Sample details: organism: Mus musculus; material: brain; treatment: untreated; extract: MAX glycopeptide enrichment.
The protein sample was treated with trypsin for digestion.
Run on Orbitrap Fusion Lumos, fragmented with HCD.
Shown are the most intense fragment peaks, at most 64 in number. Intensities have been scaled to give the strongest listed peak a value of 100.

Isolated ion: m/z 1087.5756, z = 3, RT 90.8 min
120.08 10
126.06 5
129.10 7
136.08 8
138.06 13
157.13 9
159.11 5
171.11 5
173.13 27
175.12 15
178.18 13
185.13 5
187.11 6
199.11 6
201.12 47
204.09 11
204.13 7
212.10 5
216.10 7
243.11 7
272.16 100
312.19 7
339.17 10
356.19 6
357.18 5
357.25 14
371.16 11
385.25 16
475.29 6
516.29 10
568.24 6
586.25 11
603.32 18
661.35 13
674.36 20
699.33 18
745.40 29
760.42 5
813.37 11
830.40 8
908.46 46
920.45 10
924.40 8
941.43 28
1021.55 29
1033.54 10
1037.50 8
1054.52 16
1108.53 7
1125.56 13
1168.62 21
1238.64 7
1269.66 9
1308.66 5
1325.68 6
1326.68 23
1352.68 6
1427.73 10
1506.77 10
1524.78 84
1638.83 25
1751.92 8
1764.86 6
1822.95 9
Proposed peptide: TVAIPSGESQINQIALNPTGTFLYAASGNAVR
Reliability: secure
Alternatives: none
Elemental formula: C143H230N40O47
Monoisotopic mass: 3259.6837 Da
Mass error: +6.5 ppm
Bond coverage: 19 of 31
From protein: Kinesin-like protein KIF21A (Kif21a, Q9QXL2)
Location: 1442-1473
Organism: Mus musculus
Neutral mass: 3259.705 Da
Peaks accounted for: 175.12 y1 | 516.29 y5 | 603.32 y6 | 674.36 y7 | 745.40 y8 | 908.46 y9 | 1021.55 y10 | 1168.62 y11 | 1269.66 y12 | 1326.68 y13 | 1427.73 y14 | 1524.78 y15 | 1638.83 y16 | 1751.92 y17 | 1822.95 y18 | 201.12 b2 | 272.16 b3 | 385.25 b4 | 1325.68 b13 | 1506.77 y15-H2O | 173.13 a2 | 357.25 a4 | 157.13 AI-CO internal | 171.11 VA internal | 185.13 AI internal | 199.11 PT internal | 212.10 NP internal | 216.10 SQ internal | 243.11 NQ internal | 356.19 QIN internal | 357.18 PTGT internal | 371.16 PSGE internal | 586.25 PSGESQ internal | 120.08 imm F | 136.08 imm Y
Likely interfering peptide: SVSQGFC(+57.02)FNILC(+57.02)VGETGLGK/2 at m/z 1087.03, with 187.11 b2 | 204.13 y2 | 475.29 y5 | 661.35 y7 | 760.42 y8 | 920.45 y9 | 1033.54 y10